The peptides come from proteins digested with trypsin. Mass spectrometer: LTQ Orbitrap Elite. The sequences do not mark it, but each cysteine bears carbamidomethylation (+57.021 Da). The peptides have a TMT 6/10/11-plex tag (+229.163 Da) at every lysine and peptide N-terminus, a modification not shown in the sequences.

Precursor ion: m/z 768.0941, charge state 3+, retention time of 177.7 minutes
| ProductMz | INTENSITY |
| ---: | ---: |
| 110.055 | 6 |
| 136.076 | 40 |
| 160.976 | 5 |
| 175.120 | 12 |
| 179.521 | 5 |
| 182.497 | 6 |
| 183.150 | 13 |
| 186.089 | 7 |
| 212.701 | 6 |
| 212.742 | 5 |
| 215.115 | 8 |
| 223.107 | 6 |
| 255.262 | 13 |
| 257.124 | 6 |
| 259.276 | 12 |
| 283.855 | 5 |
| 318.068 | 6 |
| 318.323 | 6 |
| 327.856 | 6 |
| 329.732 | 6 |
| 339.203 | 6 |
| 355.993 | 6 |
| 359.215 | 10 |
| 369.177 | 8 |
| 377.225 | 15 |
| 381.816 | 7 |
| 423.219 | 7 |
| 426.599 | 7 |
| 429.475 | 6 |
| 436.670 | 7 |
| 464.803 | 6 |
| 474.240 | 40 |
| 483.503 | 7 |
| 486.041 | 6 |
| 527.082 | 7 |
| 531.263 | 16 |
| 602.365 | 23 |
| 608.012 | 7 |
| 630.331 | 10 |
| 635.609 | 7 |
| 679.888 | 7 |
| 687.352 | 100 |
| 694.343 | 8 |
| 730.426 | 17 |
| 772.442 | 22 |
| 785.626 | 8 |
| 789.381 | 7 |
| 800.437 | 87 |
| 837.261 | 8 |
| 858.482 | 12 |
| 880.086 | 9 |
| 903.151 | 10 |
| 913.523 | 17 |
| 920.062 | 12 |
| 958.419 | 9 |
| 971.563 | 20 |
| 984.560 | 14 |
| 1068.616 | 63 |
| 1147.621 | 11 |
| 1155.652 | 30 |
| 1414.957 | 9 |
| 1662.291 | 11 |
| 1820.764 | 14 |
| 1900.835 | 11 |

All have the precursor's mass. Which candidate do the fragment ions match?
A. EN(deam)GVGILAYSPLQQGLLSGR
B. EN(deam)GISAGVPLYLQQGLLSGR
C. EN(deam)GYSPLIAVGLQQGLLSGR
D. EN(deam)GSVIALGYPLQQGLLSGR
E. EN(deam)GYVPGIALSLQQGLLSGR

A (EN(deam)GVGILAYSPLQQGLLSGR). The b and y ions that match come to 16 for A, 8 for B, 8 for C, 9 for D and 8 for E.

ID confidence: 99%
Annotated peaks: {"136.076": "imm(Y)", "175.120": "y1", "186.089": "int. QG", "215.115": "y2-NH3", "257.124": "int. QQ", "339.203": "int. PLQ", "359.215": "b1", "474.240": "b2", "531.263": "b3", "602.365": "y6", "630.331": "b4", "687.352": "b5", "730.426": "y7", "772.442": "a6", "800.437": "b6", "858.482": "y8", "913.523": "b7", "971.563": "y9", "984.560": "b8", "1068.616": "y10", "1147.621": "b9", "1155.652": "y11"}